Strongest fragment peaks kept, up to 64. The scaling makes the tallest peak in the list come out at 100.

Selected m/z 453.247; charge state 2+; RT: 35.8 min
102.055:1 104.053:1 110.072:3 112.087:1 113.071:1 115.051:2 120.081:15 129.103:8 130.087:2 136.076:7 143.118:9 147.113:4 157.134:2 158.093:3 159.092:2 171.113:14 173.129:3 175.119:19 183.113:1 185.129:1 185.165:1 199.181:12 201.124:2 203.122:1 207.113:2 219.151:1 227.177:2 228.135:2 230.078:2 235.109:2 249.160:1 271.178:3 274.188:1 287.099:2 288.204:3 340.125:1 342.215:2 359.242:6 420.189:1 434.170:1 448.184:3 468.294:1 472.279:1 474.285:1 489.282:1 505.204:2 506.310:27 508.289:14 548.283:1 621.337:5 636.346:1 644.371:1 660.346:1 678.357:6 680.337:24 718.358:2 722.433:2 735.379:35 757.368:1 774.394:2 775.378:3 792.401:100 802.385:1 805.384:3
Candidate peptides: {"LGGGN[Deamidated]FAIR": "99%"}
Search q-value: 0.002
Measured neutral mass: 904.479 Da
Stretches of unproven order: none
What each peak is:
175.119 y1
288.204 y2
359.242 y3
506.310 y4
621.337 y5
678.357 y6
735.379 y7
792.401 y8
171.113 b2
228.135 b3
158.093 y1-NH3
271.178 y2-NH3
342.215 y3-NH3
489.282 y4-NH3
718.358 y7-NH3
775.378 y8-NH3
143.118 a2
115.051 internal-GG
157.134 internal-AI-CO
185.129 internal-AI
230.078 internal-GGN[Deamidated]
287.099 internal-GGGN[Deamidated]
112.087 immonium R-NH3
120.081 immonium F

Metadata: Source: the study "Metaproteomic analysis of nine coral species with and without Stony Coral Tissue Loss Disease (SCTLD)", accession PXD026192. Sample details: organism: Pseudodiploria clivosa; material: coral nubbin (tissue with skeleton). Digested with trypsin. Measurements were performed with Orbitrap Fusion Lumos as the instrument.